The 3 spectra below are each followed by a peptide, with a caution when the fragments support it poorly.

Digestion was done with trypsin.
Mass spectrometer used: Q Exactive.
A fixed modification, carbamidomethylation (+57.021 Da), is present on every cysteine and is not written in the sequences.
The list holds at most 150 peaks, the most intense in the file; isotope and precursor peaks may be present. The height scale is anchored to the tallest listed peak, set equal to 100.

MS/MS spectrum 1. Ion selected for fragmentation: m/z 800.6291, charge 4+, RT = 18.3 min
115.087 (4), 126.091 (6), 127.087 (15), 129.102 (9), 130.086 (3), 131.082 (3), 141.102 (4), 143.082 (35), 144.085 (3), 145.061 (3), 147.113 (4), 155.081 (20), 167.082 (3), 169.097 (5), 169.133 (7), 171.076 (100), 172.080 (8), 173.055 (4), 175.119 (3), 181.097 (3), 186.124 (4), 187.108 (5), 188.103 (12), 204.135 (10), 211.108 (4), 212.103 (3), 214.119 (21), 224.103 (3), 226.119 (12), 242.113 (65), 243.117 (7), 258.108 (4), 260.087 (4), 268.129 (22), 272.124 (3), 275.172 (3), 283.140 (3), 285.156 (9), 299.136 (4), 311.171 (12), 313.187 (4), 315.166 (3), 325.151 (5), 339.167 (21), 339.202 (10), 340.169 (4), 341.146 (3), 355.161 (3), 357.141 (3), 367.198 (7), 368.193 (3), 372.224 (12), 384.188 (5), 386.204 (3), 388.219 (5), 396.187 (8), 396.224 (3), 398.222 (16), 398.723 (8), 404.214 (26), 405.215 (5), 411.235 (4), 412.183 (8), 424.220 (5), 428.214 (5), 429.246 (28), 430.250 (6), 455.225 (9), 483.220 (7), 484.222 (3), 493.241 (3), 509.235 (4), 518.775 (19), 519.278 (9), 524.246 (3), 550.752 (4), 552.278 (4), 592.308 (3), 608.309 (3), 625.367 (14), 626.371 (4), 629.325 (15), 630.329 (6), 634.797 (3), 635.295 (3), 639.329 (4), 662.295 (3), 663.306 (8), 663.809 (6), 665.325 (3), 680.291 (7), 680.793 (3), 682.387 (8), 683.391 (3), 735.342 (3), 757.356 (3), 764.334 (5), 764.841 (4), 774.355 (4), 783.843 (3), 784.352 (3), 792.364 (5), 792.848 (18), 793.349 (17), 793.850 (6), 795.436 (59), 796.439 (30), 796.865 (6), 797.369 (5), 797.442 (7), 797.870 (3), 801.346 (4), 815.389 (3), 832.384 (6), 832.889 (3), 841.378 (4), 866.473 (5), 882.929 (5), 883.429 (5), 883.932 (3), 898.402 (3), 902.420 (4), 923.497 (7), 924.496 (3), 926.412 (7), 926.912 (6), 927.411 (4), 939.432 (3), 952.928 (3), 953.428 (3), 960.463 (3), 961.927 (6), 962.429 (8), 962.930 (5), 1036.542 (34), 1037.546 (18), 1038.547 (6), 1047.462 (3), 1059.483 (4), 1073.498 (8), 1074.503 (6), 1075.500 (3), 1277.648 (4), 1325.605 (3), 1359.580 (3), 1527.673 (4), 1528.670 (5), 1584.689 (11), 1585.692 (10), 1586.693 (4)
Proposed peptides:
- DGSP(ox)GPKGDRGETGP(ox)SGPP(ox)GAP(ox)GAP(ox)GAP(ox)GPVGPAGK	long shot
- DGSP(ox)GP(ox)KGDRGETGPSGPP(ox)GAP(ox)GAP(ox)GAP(ox)GPVGPAGK	long shot
The peaks do not settle the modification site.
Interpreted peaks (first sequence): {"129.102": "y1-H2O+", "130.086": "y1-NH3+", "145.061": "a2+", "147.113": "y1+", "173.055": "b2+", "186.124": "y2-H2O+", "187.108": "y2-NH3+", "204.135": "y2+", "224.103": "internal SGP-H2O", "226.119": "internal GPA", "242.113": "internal SGP", "243.117": "internal SGP iso1", "258.108": "internal GSP(ox)", "260.087": "b3+", "268.129": "internal P(ox)GP", "272.124": "internal TGP(ox)", "275.172": "y3+", "283.140": "internal GPAG", "299.136": "internal GAP(ox)G", "311.171": "internal GPVG", "313.187": "y7++", "325.151": "internal GPP(ox)G", "339.167": "internal PP(ox)GA", "340.169": "internal PP(ox)GA iso1", "355.161": "internal SP(ox)GP", "367.198": "internal P(ox)GPV", "372.224": "y4+", "396.224": "internal P(ox)GPK", "398.222": "y9++", "398.723": "y9++ iso1", "412.183": "internal P(ox)GAP(ox)G", "424.220": "internal P(ox)GPVG", "429.246": "y5+", "430.250": "y5+ iso1", "483.220": "internal P(ox)GAP(ox)GA", "484.222": "internal P(ox)GAP(ox)GA iso1", "509.235": "internal PP(ox)GAP(ox)G", "518.775": "y12++", "519.278": "y12++ iso1", "625.367": "y7+", "626.371": "y7+ iso1", "639.329": "y15++", "682.387": "y8+", "683.391": "y8+ iso1", "764.334": "b16++", "764.841": "b16++ iso1", "783.843": "b17-H2O++", "784.352": "b17-H2O++ iso1", "792.848": "b17++", "793.349": "b17++ iso1", "793.850": "b17++ iso2", "795.436": "y9+", "796.439": "y9+ iso1", "797.442": "y9+ iso2", "841.378": "b18++", "866.473": "y10+", "923.497": "y11+", "924.496": "y11+ iso1", "926.412": "b20++", "926.912": "b20++ iso1", "927.411": "b20++ iso2", "952.928": "b21-H2O++", "953.428": "b21-H2O++ iso1", "961.927": "b21++", "962.429": "b21++ iso1", "962.930": "b21++ iso2", "1036.542": "y12+", "1037.546": "y12+ iso1", "1038.547": "y12+ iso2", "1277.648": "y15+", "1527.673": "b16+", "1528.670": "b16+ iso1", "1584.689": "b17+", "1585.692": "b17+ iso1", "1586.693": "b17+ iso2"}

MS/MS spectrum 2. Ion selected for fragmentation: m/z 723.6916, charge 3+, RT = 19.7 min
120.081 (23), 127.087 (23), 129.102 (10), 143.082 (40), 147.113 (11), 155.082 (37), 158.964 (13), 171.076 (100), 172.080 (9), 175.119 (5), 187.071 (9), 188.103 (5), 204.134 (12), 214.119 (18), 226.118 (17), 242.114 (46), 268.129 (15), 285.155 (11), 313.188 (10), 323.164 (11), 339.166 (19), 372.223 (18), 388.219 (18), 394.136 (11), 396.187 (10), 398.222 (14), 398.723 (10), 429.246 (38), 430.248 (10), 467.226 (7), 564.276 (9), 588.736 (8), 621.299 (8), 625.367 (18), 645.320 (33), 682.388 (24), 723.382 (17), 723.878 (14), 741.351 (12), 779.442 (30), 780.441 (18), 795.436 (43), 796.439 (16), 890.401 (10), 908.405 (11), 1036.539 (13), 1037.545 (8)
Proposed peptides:
- GETGPSGPPGAPGAP(ox)GAP(ox)GPVGPAGK	long shot
Interpreted peaks: {"129.102": "y1-H2O+", "147.113": "y1+", "187.071": "b2+", "204.134": "y2+", "226.118": "internal PGA", "242.114": "internal GPS", "268.129": "internal P(ox)GP", "313.188": "y7++", "339.166": "internal PSGP", "372.223": "y4+", "396.187": "internal PGAP(ox)G", "398.222": "y9++", "398.723": "y9++ iso1", "429.246": "y5+", "430.248": "y5+ iso1", "467.226": "internal PGAP(ox)GA", "625.367": "y7+", "682.388": "y8+", "795.436": "y9+", "796.439": "y9+ iso1", "890.401": "b11-H2O+", "908.405": "b11+", "1036.539": "y12+", "1037.545": "y12+ iso1"}

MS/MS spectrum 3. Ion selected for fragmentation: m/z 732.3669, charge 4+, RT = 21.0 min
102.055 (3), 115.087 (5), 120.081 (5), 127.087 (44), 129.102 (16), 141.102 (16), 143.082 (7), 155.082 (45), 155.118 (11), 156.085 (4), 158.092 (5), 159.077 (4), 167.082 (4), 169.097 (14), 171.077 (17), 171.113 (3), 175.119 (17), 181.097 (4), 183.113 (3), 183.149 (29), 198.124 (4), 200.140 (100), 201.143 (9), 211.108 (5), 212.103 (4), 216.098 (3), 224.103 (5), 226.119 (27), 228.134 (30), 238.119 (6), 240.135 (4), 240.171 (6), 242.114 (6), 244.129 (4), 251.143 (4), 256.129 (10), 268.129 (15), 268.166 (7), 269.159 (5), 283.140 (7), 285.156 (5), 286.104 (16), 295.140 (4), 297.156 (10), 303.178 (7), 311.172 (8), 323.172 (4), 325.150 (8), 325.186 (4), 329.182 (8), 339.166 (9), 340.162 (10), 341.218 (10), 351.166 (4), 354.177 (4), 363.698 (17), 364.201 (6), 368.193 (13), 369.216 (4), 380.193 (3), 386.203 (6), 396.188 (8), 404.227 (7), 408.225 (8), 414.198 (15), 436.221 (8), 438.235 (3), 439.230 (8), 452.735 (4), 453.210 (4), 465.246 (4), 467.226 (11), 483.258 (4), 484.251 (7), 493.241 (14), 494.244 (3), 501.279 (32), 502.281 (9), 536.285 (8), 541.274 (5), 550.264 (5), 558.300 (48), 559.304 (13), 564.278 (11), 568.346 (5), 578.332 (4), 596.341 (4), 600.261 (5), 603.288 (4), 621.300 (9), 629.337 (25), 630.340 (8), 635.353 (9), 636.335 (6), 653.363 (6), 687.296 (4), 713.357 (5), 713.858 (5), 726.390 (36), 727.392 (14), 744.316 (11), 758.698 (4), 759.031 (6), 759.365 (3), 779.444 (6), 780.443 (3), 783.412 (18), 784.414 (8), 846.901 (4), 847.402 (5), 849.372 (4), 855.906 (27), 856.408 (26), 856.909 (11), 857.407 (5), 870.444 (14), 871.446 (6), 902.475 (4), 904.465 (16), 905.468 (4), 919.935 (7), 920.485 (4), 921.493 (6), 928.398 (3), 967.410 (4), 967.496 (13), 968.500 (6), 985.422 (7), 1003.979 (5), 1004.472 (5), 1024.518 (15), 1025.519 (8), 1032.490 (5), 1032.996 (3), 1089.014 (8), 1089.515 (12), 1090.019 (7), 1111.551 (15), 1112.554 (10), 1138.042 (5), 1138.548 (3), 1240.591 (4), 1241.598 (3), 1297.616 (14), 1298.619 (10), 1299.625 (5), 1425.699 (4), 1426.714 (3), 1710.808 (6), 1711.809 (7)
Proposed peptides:
- AGITGPIGPPGPAGATGDKGETGPSGPAGPTGAR	very likely
Backbone bonds with an ion: 11 of 33
Interpreted peaks: {"102.055": "E immonium", "158.092": "y1-NH3+", "175.119": "y1+", "224.103": "internal GPS-H2O", "226.119": "internal GPA", "238.119": "internal TGP-H2O", "242.114": "internal GPS", "251.143": "y5++", "256.129": "internal TGP", "268.166": "internal GPI", "283.140": "internal GPAG", "297.156": "internal PAGA", "303.178": "y3+", "323.172": "internal PGPA", "325.186": "b4-H2O+", "329.182": "internal GITG", "339.166": "internal PSGP", "363.698": "y8++", "364.201": "y8++ iso1", "369.216": "internal ITGP", "380.193": "internal PGPAG", "404.227": "y4+", "467.226": "internal PSGPAG", "484.251": "y11++", "501.279": "y5+", "502.281": "y5+ iso1", "541.274": "y6-NH3+", "558.300": "y6+", "559.304": "y6+ iso1", "629.337": "y7+", "630.340": "y7+ iso1", "726.390": "y8+", "727.392": "y8+ iso1", "783.412": "y9+", "784.414": "y9+ iso1", "870.444": "y10+", "871.446": "y10+ iso1", "967.496": "y11+", "968.500": "y11+ iso1", "1024.518": "y12+", "1025.519": "y12+ iso1"}